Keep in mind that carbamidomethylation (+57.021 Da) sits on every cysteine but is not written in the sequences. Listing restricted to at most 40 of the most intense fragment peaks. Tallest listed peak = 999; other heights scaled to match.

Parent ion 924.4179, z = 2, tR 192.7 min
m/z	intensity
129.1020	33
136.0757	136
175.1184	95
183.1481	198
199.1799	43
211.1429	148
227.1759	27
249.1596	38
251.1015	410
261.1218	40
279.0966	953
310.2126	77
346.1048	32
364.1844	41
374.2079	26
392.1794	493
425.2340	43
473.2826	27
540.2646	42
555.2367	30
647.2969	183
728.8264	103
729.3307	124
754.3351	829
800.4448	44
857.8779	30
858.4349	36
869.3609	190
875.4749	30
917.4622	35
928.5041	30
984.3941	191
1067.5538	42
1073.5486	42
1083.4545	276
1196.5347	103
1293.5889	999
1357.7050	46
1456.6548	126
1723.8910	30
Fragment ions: y1+ +R = 175.1184, y6+ = 754.3351, y7+ +D = 869.3609, y8+ +D = 984.3941, y9+ +V = 1083.4545, y10+ +I = 1196.5347, y11+ +P = 1293.5889, y11++ = 647.2969, y12+ +Y = 1456.6548, y12++ = 728.8264, b2+ +DY = 279.0966, b3+ +I = 392.1794, b4+ +Y = 555.2367, a2+ = 251.1015, a3+ = 364.1844, internal PI-CO = 183.1481, internal PI = 211.1429, internal YP = 261.1218, internal PIV = 310.2126, internal IYP = 374.2079, internal PIVD = 425.2340, internal PIVDD = 540.2646, immonium Y = 136.0757, y12++ 13C = 729.3307
Peptide matches:
1) DYIYPIVDDPYMMGR | 99%
PTMs: none | Formula: C84H122N18O25S2 | Calculated mass: 1846.8270 Da | Precursor mass error: -3.1 ppm | Protein match: Selenide, water dikinase 1 (SEPHS1, P49903) | Residues: 87-101 | Organism: Homo sapiens | Order not shown by the fragments: D1-Y2, P10-G14

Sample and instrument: Species: Homo sapiens. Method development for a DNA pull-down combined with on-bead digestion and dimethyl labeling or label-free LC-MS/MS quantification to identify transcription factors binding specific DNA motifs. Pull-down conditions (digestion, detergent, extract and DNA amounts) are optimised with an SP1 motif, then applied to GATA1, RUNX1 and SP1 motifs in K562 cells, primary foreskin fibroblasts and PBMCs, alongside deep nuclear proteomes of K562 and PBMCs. Recorded for this sample: strain: K562; treatment: none (nuclear proteome); extract: nuclear extract, FASP digest; method: label-free, UPS2 spike-in. The data were collected using HCD fragmentation.